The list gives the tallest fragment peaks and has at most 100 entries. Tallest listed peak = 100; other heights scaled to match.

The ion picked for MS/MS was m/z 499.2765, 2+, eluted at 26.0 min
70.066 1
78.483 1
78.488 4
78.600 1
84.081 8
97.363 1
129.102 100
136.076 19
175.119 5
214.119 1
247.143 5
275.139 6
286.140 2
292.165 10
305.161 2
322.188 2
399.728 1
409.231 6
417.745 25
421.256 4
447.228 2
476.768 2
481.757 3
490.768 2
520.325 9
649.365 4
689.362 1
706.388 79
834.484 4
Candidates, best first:
* YKGEVVFR [99%]
Calculated monoisotopic mass: 996.5393 Da
Precursor error: -0.8 ppm
Observed mass: 996.538 Da
Residues the ladder does not order: none
Identified fragments: 84.081: imm(K-NH3); 136.076: imm(Y); 175.119: y1; 247.143: int. VF; 275.139: b2-NH3; 286.140: int. GEV; 292.165: b2; 305.161: y2-NH3; 322.188: y2; 409.231: y7-NH3²⁺; 417.745: y7²⁺; 421.256: y3; 490.768: parent-NH3²⁺; 520.325: y4; 649.365: y5; 689.362: y6-NH3; 706.388: y6; 834.484: y7

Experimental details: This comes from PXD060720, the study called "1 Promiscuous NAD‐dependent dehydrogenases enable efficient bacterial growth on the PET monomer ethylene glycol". The sample derives from Paracoccus denitrificans SD1. Sample conditions: material: cells. Proteins were subjected to digestion with trypsin. The instrument in this experiment was Orbitrap Exploris 480; ions were fragmented by HCD.